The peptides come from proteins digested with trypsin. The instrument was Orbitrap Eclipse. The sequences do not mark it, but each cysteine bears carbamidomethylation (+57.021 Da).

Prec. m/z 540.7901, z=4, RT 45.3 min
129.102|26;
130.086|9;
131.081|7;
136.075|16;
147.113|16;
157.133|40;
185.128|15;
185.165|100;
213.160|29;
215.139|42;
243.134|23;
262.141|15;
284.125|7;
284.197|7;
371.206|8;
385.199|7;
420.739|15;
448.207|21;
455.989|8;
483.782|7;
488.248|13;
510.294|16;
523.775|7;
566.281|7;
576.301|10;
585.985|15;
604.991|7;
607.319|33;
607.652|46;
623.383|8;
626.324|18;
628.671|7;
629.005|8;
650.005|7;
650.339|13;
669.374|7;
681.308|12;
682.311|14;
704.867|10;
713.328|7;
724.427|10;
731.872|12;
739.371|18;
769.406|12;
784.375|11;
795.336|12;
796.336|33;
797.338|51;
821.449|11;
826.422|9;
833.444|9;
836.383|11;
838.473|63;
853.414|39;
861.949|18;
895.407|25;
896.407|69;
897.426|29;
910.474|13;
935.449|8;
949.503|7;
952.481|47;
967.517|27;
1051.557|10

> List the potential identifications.
VIAGPGEKPM(+15.99)IVVNYKGEDK
Confidence: near certain, 99%
Not ruled out: none found

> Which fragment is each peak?
y1-H2O 129.102 | y1-NH3 130.086 | imm Y 136.075 | y1 147.113 | a2 185.165 | b2 213.160 | y2 262.141 | int PGE 284.125 | b3 284.197 | y4 448.207 | y5 576.301 | y16+++ 607.319 | y16+++ isotope 607.652 | y17+++ 626.324 | y18+++ 650.005 | y18+++ isotope 650.339 | y12++ 704.867 | y6 739.371 | y14++ 833.444 | y7-NH3 836.383 | y7 853.414 | y15++ 861.949 | y16++ 910.474 | y8-NH3 935.449 | y8 952.481 | y9 1051.557

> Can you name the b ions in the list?
b2 and b3.